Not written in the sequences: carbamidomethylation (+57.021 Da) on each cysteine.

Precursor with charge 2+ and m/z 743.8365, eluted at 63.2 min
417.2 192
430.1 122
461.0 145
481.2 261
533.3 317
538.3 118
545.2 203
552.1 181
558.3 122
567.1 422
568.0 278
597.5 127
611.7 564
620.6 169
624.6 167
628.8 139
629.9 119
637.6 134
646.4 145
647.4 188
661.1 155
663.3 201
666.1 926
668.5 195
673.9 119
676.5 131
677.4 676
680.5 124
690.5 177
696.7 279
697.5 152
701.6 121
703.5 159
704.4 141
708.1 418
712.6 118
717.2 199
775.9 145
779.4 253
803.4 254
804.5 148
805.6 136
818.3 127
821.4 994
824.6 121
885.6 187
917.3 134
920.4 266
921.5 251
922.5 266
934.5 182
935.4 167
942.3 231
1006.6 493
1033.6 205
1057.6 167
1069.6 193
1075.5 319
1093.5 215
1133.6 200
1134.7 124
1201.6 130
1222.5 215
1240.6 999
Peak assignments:
ion	m/z
b5	430.1
y4	481.2
b6	545.2
y5	552.1
y6	666.1
b7	708.1
y7	779.4
b8-H2O	803.4
b8-H2O isotope	804.5
b8	821.4
y8	942.3
b10	1006.6
y9	1057.6
b11-H2O	1075.5
b11	1093.5
y11	1201.6
b12-H2O	1222.5
b12	1240.6
Candidate sequences:
* GVEGSDYINASFID (tentative)
* GVEGSDYINASFLD (tentative)
Precursor neutral mass: 1485.658 Da

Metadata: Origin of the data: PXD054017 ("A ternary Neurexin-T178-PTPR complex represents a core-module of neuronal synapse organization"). The study's record names Mus musculus and Rattus norvegicus. Conditions of this sample: material: brain membrane fraction; treatment: affinity purification with anti-PTPRS; method: Orbitrap Elite, CID top10. The digestion used trypsin. How were the ions fragmented? By CID. The fragment scans are low resolution (about ±0.5 m/z).